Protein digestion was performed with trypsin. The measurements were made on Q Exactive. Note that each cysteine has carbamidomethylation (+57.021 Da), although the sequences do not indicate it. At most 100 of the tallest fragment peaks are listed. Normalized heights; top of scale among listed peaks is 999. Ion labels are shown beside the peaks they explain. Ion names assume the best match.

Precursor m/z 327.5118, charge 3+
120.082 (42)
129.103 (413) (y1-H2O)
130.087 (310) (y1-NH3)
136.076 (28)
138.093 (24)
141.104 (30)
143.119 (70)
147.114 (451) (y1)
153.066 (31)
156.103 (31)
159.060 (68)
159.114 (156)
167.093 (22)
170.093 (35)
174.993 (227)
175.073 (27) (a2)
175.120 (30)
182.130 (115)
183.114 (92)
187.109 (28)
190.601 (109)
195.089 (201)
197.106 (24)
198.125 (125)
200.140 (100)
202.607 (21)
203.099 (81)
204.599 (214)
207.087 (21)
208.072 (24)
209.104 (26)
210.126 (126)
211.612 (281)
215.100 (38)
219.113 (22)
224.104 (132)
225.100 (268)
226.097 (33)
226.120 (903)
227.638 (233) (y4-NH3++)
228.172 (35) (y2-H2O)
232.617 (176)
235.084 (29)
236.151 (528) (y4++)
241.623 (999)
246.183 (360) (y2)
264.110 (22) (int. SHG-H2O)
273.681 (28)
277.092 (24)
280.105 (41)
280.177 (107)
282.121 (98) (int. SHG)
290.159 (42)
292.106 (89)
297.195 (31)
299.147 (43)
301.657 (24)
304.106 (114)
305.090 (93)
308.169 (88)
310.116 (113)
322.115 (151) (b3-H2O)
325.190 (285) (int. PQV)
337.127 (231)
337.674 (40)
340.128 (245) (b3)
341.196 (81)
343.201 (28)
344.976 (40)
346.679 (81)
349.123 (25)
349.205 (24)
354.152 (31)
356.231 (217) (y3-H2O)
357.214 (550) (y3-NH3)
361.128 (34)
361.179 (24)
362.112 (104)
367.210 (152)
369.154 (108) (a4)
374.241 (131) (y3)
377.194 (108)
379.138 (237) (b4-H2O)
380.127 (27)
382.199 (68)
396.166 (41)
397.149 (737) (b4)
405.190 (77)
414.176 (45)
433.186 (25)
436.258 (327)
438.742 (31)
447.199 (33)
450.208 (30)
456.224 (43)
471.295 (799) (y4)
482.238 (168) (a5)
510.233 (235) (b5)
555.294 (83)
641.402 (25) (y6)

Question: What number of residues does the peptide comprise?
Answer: Residue count: 9.

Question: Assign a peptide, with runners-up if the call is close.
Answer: DSHGIPQVK
How sure: very high

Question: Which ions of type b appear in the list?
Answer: b3, b4 and b5.

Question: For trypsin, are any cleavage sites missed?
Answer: Zero missed sites.

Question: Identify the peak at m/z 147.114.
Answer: The ion at m/z 147.114 is y1, corresponding to the last residue (K), charge 1+.